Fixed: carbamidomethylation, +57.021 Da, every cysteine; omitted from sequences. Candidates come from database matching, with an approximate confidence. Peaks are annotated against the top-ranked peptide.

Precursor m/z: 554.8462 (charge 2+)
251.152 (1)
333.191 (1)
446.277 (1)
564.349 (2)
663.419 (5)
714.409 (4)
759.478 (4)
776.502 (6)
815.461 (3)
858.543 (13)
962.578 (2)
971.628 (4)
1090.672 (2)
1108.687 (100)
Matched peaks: 333.191 = y2; 446.277 = y3; 759.478 = y6; 858.543 = y7; 971.628 = y8; 251.152 = b2; 564.349 = b5; 663.419 = b6; 776.502 = b7; 962.578 = b8; 1108.687 = p
Assignment: HLVTLVLWK (prob. 0.99)
Modified residues: none
Molecular formula: C55H89N13O11
Calculated monoisotopic mass: 1107.6805 Da
Error: -2.3 ppm
Explained intensity: 94%
Bonds covered: 7 of 8
Source protein: Single Ig IL-1-related receptor (Sigirr, Q9JLZ8)
Residues: 280-288
Organism: Mus musculus
Order not fixed by the main ion series: T4-L5

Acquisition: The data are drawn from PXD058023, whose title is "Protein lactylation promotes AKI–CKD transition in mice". The sample under study is from Mus musculus. Experimental condition: material: kidney. Protease used: trypsin. Recorded on timsTOF Pro. Note that fragments of known charge are reported as if singly charged.